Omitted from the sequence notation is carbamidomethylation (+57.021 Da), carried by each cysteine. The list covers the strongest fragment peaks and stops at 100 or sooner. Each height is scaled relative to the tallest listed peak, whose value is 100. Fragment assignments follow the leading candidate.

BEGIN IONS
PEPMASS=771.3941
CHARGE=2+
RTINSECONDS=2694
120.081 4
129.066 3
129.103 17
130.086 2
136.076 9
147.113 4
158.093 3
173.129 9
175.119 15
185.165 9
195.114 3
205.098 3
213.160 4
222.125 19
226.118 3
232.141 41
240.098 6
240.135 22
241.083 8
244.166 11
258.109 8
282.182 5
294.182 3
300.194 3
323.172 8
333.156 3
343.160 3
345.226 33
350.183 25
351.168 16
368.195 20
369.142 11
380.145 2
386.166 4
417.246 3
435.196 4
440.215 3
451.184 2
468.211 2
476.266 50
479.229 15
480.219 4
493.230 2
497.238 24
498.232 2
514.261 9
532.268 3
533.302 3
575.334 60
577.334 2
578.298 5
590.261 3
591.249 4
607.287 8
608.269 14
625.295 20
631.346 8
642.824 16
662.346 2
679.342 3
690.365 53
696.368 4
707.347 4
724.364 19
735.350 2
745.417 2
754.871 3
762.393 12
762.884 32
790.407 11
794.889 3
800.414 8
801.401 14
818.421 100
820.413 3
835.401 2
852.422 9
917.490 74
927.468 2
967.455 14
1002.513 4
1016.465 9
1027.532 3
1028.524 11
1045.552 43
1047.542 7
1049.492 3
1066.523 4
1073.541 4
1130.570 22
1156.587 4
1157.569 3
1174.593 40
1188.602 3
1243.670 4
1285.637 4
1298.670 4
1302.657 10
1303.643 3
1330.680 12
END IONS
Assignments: 175.119 (y1 +R); 232.141 (y2 +G); 345.226 (y3 +L); 476.266 (y4 +M); 575.334 (y5 +V); 690.365 (y6 +D); 818.421 (y7 +Q); 917.490 (y8 +V); 1045.552 (y9 +Q); 1174.593 (y10 +E); 1302.657 (y11 +Q); 240.135 (b2 +[Gln->pyro-Glu]-QK); 368.195 (b3 +Q); 497.238 (b4 +E); 625.295 (b5 +Q); 724.364 (b6 +V); 852.422 (b7 +Q); 967.455 (b8 +D); 1066.523 (b9 +V); 158.093 (y1-NH3); 800.414 (y7-H2O); 801.401 (y7-NH3); 1027.532 (y9-H2O); 1028.524 (y9-NH3); 1156.587 (y10-H2O); 1157.569 (y10-NH3); 1285.637 (y11-NH3); 642.824 (y11-H2O^2+); 222.125 (b2-H2O); 350.183 (b3-H2O); 351.168 (b3-NH3); 479.229 (b4-H2O); 607.287 (b5-H2O); 608.269 (b5-NH3); 707.347 (b6-NH3); 835.401 (b7-NH3); 1049.492 (b9-NH3); 696.368 (a6); 762.393 (precursor-H2O^2+); 762.884 (precursor-NH3^2+); 240.098 (internal QE-H2O); 258.109 (internal QE); 343.160 (internal VQD); 386.166 (internal QEQ); 514.261 (internal KQEQ)
Suggested sequence: [Gln->pyro-Glu]-QKQEQVQDVMLGR (0.99)
PTMs: cyclisation to pyroglutamate on the N-terminus
Elemental formula: C64H108N20O22S
Error: +4.5 ppm
Bond coverage: 11 of 12
Residues the ladder does not order: Q1-K2

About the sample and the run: Organism(s): Homo sapiens. Protease for the digest: trypsin. Fragmentation = HCD.